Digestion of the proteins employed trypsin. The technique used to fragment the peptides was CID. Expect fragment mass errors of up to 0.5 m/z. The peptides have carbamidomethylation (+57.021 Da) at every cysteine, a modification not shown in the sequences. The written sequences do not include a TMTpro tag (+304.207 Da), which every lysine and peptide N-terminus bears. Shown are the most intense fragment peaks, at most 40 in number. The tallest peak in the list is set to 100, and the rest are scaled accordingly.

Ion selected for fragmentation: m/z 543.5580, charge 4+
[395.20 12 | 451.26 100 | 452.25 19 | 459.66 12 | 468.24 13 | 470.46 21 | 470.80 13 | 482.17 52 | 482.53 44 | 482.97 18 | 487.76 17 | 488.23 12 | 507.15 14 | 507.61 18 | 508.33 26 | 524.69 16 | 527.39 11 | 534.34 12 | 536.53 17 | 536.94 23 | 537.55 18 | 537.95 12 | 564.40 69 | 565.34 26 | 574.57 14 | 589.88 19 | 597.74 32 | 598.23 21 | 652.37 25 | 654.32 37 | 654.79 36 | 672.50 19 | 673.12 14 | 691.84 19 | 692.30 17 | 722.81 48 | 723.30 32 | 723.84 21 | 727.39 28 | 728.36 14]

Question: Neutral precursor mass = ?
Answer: First m/z − 1.00728, then × 4: 2170.203 Da.

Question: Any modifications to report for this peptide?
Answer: Nope.

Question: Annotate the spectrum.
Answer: 451.26 y1 | 564.40 y2 | 727.39 y3 | 691.84 y8(2+) | 652.37 b3 | 597.74 b7(2+) | 654.32 b8(2+) | 722.81 b9(2+) | 482.53 b9(3+) | 452.25 y1 isotope | 565.34 y2 isotope | 728.36 y3 isotope

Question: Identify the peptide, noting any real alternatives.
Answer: {"TVFHEEFIHYLK": "99%"}

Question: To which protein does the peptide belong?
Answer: Condensin complex subunit 3 (NCAPG, Q9BPX3), residues 42 to 53.